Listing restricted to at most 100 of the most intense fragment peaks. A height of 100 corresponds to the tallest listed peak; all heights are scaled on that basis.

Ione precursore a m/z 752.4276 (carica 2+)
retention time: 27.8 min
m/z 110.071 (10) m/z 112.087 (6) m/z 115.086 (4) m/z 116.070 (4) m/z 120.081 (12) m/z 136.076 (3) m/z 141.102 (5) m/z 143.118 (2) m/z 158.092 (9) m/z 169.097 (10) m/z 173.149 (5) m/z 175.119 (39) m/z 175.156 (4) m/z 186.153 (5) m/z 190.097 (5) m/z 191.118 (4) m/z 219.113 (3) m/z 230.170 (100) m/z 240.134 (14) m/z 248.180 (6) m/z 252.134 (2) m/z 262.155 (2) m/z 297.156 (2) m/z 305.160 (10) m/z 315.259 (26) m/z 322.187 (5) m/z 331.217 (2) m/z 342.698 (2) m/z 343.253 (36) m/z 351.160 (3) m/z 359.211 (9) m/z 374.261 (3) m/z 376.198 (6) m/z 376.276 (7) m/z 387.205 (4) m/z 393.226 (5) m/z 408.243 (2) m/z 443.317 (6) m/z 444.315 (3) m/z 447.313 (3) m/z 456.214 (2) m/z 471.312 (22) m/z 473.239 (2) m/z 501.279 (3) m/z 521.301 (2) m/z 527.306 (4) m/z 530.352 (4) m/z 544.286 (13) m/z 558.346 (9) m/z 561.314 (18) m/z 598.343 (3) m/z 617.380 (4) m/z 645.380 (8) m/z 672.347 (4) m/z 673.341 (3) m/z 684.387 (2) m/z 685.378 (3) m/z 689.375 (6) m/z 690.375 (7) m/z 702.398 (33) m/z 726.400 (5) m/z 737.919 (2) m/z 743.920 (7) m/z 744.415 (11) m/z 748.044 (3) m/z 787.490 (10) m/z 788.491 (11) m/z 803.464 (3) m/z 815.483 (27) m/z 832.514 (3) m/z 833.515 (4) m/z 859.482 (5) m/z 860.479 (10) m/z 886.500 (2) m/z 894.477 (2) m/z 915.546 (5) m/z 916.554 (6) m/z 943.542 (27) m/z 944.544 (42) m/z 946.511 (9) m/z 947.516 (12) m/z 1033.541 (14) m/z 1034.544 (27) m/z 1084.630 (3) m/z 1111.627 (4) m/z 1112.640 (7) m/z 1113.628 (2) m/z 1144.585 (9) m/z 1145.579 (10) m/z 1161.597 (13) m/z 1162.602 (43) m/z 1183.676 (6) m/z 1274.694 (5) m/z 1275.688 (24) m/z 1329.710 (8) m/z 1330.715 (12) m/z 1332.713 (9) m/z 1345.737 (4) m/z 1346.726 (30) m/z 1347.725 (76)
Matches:
#1 [TMT6plex]-LQSSGIQPAAFR: 99%
Molecular formula: C64[13C]4H111N18[15N]O19
Calculated mass: 1502.8408 Da
Precursor mass error: -0.1 ppm
Share of listed intensity explained: 52%
Backbone bonds with an ion: 10 of 11
Protein's organism: Homo sapiens
Precursor neutral mass: 1502.841 Da
Ions assigned: 112.09 imm(R-NH3) | 120.08 imm(F) | 158.09 y_1-NH3 | 175.12 y_1 | 230.17 intact tag | 240.13 int PAA | 297.16 int QPA | 305.16 y_2-NH3 | 315.26 a_1 | 322.19 y_2 | 343.25 b_1 | 376.20 y_3-NH3 | 387.21 int PAAF | 393.23 y_3 | 443.32 a_2 | 471.31 b_2 | 530.35 a_3 | 544.29 y_5-NH3 | 558.35 b_3 | 561.31 y_5 | 617.38 a_4 | 645.38 b_4 | 672.35 y_6-NH3 | 684.39 b_5-H2O | 685.38 b_5-NH3 | 689.38 y_6 | 702.40 b_5 | 743.92 prec-NH3^2+ | 787.49 a_6 | 815.48 b_6 | 859.48 y_8 | 915.55 a_7 | 943.54 b_7 | 946.51 y_9 | 1033.54 y_10 | 1111.63 b_9 | 1144.59 y_11-NH3 | 1145.58 y_11-NH3 13C | 1161.60 y_11

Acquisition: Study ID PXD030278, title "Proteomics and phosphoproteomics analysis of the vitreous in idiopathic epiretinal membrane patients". The origin of the sample is Homo sapiens. Digestion was done with trypsin. Setup: Orbitrap Exploris 480, HCD.